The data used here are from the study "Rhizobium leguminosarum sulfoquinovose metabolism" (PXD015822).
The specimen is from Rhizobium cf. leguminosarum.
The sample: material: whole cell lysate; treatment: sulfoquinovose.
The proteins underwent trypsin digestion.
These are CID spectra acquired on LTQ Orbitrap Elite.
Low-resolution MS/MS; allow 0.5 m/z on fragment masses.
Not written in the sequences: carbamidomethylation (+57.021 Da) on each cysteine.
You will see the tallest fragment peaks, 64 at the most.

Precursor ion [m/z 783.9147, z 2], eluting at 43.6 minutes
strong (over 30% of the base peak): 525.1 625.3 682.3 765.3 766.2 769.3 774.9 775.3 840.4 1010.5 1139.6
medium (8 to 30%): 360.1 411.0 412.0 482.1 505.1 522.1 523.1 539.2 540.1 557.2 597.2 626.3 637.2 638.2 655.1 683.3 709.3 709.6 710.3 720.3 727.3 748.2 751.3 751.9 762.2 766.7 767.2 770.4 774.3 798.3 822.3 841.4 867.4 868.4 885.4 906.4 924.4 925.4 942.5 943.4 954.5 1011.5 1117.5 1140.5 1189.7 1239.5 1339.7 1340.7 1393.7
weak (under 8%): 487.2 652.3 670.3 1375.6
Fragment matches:
  360.1 y3
  625.3 y6
  682.3 y7
  769.3 y8
  840.4 y9
  1010.5 y11
  1139.6 y12
  1339.7 y14
  670.3 y14++
  557.2 b5
  727.3 b7
  885.4 b9
  942.5 b10
  751.3 y8-H2O
  539.2 b5-H2O
  597.2 b6-NH3
  709.3 b7-H2O
  710.3 b7-NH3
  867.4 b9-H2O
  924.4 b10-H2O
  1375.6 b15-NH3
  774.9 p-H2O++
  626.3 y6 13C
  683.3 y7 13C
  770.4 y8 13C
  841.4 y9 13C
  943.4 b10 13C
  1011.5 y11 13C
  1140.5 y12 13C
  1340.7 y14 13C
Candidate peptides: {"QVTVEGLASGPPAGQR": "confident, 99%"}
Modifications: none; Chemical formula: C66H111N21O23; Calculated mass: 1565.8162 Da; Precursor mass error: -0.8 ppm; Bond coverage: 8 of 15; Precursor neutral mass: 1565.815 Da; Residues whose order the peaks leave open: Q1-V2, T3-V4, G6-L7, P11-A13, G14-R16